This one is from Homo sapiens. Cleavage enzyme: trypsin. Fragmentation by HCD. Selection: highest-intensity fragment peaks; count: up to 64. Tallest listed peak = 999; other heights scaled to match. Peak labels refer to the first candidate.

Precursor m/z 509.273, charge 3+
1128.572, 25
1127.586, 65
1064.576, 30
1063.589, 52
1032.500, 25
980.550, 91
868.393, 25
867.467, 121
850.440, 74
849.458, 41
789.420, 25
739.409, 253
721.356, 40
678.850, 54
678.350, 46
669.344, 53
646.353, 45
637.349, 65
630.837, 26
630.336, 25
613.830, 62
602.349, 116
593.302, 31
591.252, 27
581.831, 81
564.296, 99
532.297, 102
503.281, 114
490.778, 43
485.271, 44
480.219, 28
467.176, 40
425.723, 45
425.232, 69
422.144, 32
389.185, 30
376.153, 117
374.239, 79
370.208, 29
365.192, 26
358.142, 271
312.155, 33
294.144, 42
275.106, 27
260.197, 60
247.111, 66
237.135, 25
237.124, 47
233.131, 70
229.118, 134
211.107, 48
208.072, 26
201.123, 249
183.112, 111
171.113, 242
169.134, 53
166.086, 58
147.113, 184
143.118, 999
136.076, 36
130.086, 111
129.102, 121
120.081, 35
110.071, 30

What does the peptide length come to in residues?
Residue count: 13.

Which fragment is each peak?
y1 +K (147.11), y2 +L (260.20), y3 +N (374.24), y4 +E (503.28), y5 +V (602.35), y6 +H (739.41), y6 2+ (370.21), y7 +Q (867.47), y8 +I (980.55), y8 2+ (490.78), y9 +M(ox) (1127.59), y9 2+ (564.30), y10 2+ +V (613.83), y11 2+ +E (678.35), b2 +AV (171.11), y1-H2O (129.10), y1-NH3 (130.09), y4-H2O (485.27), y7-H2O (849.46), y7-NH3 (850.44), y7-H2O 2+ (425.23), y7-NH3 2+ (425.72), y9-CH4SO (1063.59), y9-CH4SO 2+ (532.30), y10-CH4SO 2+ (581.83), y11-CH4SO 2+ (646.35), y11-H2O 2+ (669.34), a2 (143.12), internal-VE-CO (201.12), internal-VE-H2O (211.11), internal-VE (229.12), internal-HV (237.14), internal-VM(ox) (247.11), internal-EVM(ox)-H2O (358.14), internal-QHV (365.19), internal-EVM(ox) (376.15), internal-M(ox)IQ (389.19), internal-HVEN (480.22), imm. H (110.07), y11 2+ isotope (678.85)

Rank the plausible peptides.
1. AVEVM(ox)IQHVENLK 0.99

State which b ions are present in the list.
b2.